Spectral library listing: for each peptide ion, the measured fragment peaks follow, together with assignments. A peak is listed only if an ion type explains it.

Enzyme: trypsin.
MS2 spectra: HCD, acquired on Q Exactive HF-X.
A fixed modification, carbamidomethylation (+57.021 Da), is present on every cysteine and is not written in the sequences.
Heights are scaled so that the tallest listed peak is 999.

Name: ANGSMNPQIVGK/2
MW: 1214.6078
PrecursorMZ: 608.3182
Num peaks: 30
104.055 143 imm(M)
129.104 380 y1-H2O
130.088 107 y1-NH3
147.115 269 y1
158.094 82 a2
169.063 231 b2-NH3
172.075 60 int. NG
186.090 403 b2
186.126 141 y2-H2O
204.137 743 y2
225.102 63 b3-H2O
226.122 183 int. PQ
243.112 150 b3
246.094 73 int. MN
303.207 456 y3
312.135 107 b4-H2O
313.118 145 b4-NH3
330.144 56 b4
339.207 193 int. PQI
340.166 57 int. NPQ
416.293 200 y4
438.277 156 int. PQIV
453.252 89 int. NPQI
558.207 78 b6-NH3
599.320 96 prec-H2O^2
641.407 999 y6
755.452 397 y7
886.492 303 y8
973.527 144 y9
1030.550 344 y10
How sure: 99%